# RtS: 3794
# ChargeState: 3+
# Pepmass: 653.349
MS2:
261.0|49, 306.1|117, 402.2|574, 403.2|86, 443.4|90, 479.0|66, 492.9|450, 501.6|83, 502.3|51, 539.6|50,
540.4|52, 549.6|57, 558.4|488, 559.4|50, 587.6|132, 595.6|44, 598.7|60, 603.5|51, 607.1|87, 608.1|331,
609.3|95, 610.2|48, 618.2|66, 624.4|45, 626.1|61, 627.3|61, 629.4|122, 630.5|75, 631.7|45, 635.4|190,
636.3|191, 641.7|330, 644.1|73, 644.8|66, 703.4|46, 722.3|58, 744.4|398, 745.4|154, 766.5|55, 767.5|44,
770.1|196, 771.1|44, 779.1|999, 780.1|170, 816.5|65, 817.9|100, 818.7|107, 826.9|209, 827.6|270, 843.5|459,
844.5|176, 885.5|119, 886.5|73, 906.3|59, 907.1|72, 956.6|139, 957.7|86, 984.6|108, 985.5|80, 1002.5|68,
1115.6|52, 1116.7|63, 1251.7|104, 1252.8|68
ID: [Carbamidomethyl]-FTPNWLSVLVDNLPGTK [likely, 65%]; alternatively something unlisted [long shot, 35%]
Neutral mass: 1957.025 Da
Peaks accounted for: 306.1 -> b2, 402.2 -> y4, 479.0 -> y9++, 492.9 -> b8-H2O++, 501.6 -> b8++, 558.4 -> b9++, 608.1 -> b10++, 629.4 -> y6, 703.4 -> b5, 722.3 -> b12++, 744.4 -> y7, 745.4 -> y7 M+1, 770.1 -> b13-H2O++ or y14-NH3++, 779.1 -> b13++, 816.5 -> b6, 818.7 -> b14-H2O++ or y15-NH3++, 826.9 -> y15++, 827.6 -> b14++, 843.5 -> y8, 844.5 -> y8 M+1, 885.5 -> b7-H2O, 956.6 -> y9, 957.7 -> y9 M+1, 984.6 -> b8-H2O, 985.5 -> b8-H2O M+1, 1002.5 -> b8, 1115.6 -> b9

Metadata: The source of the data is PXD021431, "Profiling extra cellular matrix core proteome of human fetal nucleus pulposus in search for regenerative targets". Sampled organism(s): Homo sapiens. Proteolytic enzyme: trypsin. Spectra were acquired by CID fragmentation; the instrument was LTQ Orbitrap Velos. Expect fragment mass errors of up to 0.5 m/z.